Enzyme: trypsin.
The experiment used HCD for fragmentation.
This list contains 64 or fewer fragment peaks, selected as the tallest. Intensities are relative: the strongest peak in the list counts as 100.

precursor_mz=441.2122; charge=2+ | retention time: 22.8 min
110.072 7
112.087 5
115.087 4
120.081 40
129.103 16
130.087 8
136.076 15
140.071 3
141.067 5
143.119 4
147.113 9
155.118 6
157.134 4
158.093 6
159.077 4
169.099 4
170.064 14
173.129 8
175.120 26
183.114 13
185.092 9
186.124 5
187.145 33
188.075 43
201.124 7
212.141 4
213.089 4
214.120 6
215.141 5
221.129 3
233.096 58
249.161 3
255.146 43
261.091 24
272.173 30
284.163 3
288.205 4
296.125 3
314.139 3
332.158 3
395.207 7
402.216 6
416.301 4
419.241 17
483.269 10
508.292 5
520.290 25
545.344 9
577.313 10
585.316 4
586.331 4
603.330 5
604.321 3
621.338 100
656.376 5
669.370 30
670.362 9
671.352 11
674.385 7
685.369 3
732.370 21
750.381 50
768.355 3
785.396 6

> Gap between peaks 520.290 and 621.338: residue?
The peaks are 101.048 apart, matching threonine (T) with residue mass 101.048.

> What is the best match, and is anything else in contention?
METTFPR (99%)

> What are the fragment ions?
175.12 (y1 +R), 272.17 (y2 +P), 419.24 (y3 +F), 520.29 (y4 +T), 621.34 (y5 +T), 750.38 (y6 +E), 261.09 (b2 +ME), 158.09 (y1-NH3), 255.15 (y2-NH3), 402.22 (y3-NH3), 603.33 (y5-H2O), 732.37 (y6-H2O), 233.10 (a2), 112.09 (imm. R-NH3), 120.08 (imm. F)

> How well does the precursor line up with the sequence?
The theoretical m/z is 441.2129, which gives an error of -1.6 ppm.

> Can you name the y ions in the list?
y1, y2, y3, y4, y5 and y6.

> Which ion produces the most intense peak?
The identity of the m/z 621.338 peak is y5: the last 5 residues (TTFPR), charge 1+.

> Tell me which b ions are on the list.
b2.